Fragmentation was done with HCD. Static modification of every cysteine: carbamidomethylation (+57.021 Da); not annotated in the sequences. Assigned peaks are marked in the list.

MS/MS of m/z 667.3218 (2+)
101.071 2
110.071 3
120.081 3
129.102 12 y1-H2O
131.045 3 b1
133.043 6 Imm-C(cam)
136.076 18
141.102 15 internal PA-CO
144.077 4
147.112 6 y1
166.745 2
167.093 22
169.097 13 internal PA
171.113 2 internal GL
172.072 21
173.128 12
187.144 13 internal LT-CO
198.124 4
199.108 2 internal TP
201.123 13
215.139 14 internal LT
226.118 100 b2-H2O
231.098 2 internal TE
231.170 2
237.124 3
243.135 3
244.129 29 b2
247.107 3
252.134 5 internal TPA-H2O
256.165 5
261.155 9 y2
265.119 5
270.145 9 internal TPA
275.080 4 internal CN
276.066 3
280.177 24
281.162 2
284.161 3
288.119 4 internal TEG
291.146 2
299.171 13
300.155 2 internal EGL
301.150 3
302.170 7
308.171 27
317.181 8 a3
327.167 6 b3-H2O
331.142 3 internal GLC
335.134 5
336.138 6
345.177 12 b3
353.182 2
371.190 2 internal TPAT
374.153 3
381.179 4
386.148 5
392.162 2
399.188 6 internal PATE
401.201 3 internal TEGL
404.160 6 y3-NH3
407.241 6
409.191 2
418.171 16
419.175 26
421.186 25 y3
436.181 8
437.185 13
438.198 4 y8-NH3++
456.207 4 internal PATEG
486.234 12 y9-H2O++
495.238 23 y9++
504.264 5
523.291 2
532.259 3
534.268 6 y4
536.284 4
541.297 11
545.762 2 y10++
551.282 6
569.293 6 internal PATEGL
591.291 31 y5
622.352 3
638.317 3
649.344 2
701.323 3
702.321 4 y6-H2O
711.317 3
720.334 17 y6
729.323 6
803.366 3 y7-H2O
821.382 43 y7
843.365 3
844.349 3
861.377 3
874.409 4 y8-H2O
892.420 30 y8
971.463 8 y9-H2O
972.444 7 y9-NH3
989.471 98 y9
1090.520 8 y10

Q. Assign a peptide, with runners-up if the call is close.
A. [Carbamyl]-SLTPATEGLCNK (secure)

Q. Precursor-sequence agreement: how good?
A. Error in ppm: -4.0 (calculated m/z 667.3245).

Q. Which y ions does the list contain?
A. y1, y2, y3, y4, y5, y6, y7, y8, y9 and y10.

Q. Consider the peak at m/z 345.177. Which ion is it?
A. That's b3 at m/z 345.177, in other words the first 3 residues (SLT), charge 1+.

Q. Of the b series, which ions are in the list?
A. b1, b2 and b3.